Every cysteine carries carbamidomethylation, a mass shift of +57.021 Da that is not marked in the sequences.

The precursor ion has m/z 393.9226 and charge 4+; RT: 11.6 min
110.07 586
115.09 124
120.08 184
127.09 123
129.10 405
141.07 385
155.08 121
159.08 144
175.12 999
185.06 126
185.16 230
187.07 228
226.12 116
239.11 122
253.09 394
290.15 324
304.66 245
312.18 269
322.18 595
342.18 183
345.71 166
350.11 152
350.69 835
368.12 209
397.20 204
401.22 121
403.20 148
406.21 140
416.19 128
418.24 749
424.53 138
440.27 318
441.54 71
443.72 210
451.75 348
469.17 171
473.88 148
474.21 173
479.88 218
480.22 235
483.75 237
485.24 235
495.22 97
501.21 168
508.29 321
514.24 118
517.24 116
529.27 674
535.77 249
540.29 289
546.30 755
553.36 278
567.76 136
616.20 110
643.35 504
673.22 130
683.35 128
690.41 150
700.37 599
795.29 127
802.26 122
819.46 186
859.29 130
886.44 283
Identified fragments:
* 175.12 = y1 +R
* 290.15 = y2 +D
* 418.24 = y3 +K
* 546.30 = y4 +Q
* 643.35 = y5 +P
* 322.18 = y5^2+
* 700.37 = y6 +G
* 350.69 = y6^2+
* 886.44 = y8 +GE
* 443.72 = y8^2+
* 517.24 = y9^2+ +M[+15.9949]
* 567.76 = y10^2+ +T
* 424.53 = y11^3+ +H
* 501.21 = y13^3+ +DD
* 187.07 = b2 +AD
* 529.27 = y4-NH3
* 342.18 = y6-NH3^2+
* 406.21 = y7-H2O^2+
* 485.24 = y9-CH4SO^2+
* 535.77 = y10-CH4SO^2+
* 159.08 = a2
* 127.09 = internal GP-CO
* 155.08 = internal GP
* 226.12 = internal PQ
* 239.11 = internal HT
* 253.09 = internal DH
* 368.12 = internal DDH
* 469.17 = internal DDHT
* 110.07 = imm. H
Candidates, best first:
1. ADDHTM[+15.9949]GEGPQKDR, probability 0.99
Calculated monoisotopic mass: 1571.6634 Da
Error: -1.4 ppm
Backbone bonds with an ion: 12 of 13
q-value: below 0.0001
Source protein: STXBP1 (MEDL_53419, A0A8S3U5K4)
Observed mass: 1571.661 Da

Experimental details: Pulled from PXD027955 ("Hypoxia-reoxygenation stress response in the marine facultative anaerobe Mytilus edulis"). Sample species: Mytilus edulis. Recorded for this sample: material: digestive gland mitochondria; extract: phosphoprotein enrichment; treatment: normoxic control. The digest was prepared with trypsin. Acquisition instrument: Q Exactive.